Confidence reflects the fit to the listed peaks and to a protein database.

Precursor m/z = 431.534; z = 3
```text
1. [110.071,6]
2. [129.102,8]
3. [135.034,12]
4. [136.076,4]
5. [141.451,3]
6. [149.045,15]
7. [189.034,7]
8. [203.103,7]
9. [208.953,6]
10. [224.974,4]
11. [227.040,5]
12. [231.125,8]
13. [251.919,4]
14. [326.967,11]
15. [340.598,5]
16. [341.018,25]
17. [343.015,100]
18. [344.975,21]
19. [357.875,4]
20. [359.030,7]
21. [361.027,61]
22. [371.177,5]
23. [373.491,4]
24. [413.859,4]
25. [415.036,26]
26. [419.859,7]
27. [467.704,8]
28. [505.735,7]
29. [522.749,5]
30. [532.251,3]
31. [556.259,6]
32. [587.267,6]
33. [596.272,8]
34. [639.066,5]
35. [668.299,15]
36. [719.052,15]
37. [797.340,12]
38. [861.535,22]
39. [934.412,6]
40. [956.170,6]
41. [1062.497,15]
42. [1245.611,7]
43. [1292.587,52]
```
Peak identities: 668.30 (y5), 797.34 (y6), 467.70 (y7++), 1062.50 (y8), 596.27 (y9++), 556.26 (b9++), 522.75 (y8-H2O++), 587.27 (y9-H2O++), 203.10 (a2), 1292.59 (prec), 110.07 (immonium H), 136.08 (immonium Y)
Leading candidate: TEKHESQRDY
Confidence in the match: 0.99
Next best: none
Theoretical neutral mass: 1291.5793 Da | Explained intensity: 25% | Cleavages seen: 6 of 9 | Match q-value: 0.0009 | Precursor neutral mass: 1291.580 Da

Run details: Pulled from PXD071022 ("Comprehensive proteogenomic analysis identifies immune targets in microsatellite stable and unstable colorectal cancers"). Sample: Homo sapiens. HLA class I immunopeptidomics of primary colorectal tumours was combined with matched RNA-seq. The aim was to find tumour-associated and aberrantly expressed tumour-specific antigens, and to test whether microsatellite-stable tumours are antigen poor compared with microsatellite-unstable ones. Each tumour gave one immunoprecipitation, injected twice. Conditions of this sample: material: primary tumor tissue (colon); clinical group: colorectal adenocarcinoma; extract: HLA class I peptides (W6/32 immunoprecipitation). The peptides went into the measurement without being digested by a protease. Spectra were acquired on Orbitrap Ascend.